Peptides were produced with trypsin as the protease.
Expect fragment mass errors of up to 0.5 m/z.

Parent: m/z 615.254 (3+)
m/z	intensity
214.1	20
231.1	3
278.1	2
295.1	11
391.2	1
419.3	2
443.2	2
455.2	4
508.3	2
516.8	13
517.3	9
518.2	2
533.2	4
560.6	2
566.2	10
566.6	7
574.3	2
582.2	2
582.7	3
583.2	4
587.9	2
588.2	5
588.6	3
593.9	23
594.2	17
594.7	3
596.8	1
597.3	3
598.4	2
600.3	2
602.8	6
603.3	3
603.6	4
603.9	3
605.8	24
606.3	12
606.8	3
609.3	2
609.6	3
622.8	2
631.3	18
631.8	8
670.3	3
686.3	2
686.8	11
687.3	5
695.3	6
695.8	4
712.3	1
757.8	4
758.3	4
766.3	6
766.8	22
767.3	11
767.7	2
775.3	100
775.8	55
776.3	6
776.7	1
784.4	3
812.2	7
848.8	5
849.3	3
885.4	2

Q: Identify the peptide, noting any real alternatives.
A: FM[Oxidation]C[Carbamidomethyl]QGGDFTNHNGTGGK
P(correct): 99%

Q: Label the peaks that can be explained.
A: 295.1 b2 | 455.2 b3 | 516.8 y10++ | 533.2 y6 | 566.2 b4-NH3 or y16+++ | 583.2 b4 | 593.9 y12-H2O++ | 602.8 y12++ | 631.3 y13++ | 670.3 y7 | 686.8 y14-NH3++ or y14-H2O++ | 695.3 y14++ | 766.8 y15-NH3++ or y15-H2O++ | 775.3 y15++ | 784.4 y8 | 812.2 b7 | 848.8 y16++

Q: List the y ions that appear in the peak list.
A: y6, y7, y8, y10, y12, y13, y14, y15 and y16.

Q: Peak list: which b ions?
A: b2, b3, b4 and b7.

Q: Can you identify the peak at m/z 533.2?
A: That's y6 at m/z 533.2, in other words the last 6 residues (NGTGGK), charge 1+.